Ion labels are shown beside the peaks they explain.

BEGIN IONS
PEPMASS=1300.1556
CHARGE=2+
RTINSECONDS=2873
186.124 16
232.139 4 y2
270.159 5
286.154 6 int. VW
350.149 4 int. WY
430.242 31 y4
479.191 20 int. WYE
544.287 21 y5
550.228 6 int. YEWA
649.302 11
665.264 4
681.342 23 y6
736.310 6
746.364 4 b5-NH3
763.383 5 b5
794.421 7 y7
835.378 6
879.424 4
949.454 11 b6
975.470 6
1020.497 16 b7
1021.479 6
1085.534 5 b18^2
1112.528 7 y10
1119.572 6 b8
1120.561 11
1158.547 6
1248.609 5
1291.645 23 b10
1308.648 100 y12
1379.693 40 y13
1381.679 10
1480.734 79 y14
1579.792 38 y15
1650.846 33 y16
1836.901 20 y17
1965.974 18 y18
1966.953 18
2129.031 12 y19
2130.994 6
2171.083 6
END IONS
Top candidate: K(+57.02)VWYEWAVTAPVC(+57.02)SAIHNPTGR (prob. 45%); alternatively (+57.02)-KVWYEWAVTAPVC(+57.02)SAIHNPTGR (prob. 40%)
Same sequence; the site is what is uncertain.
Neutral mass: 2598.297 Da

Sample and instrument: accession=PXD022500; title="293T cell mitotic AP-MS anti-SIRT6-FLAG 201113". Taxon: Homo sapiens. The study asks how SIRT6 and the anaphase-promoting complex (APC/C) regulate each other during mitosis. HEK293T cells stably expressing FLAG-tagged SIRT6 or an empty vector were arrested in mitosis with paclitaxel, and anti-FLAG immunoprecipitates were analysed by affinity purification mass spectrometry to find SIRT6 interaction partners. Sample details: strain: HEK293T; material: cells; treatment: paclitaxel (mitotic arrest); time: mitosis; medium: DMEM with 10% fetal bovine serum; extract: anti-FLAG immunoprecipitation, in-gel digest. Proteolytic enzyme: trypsin. The instrument was Q Exactive HF, and the fragmentation method was HCD.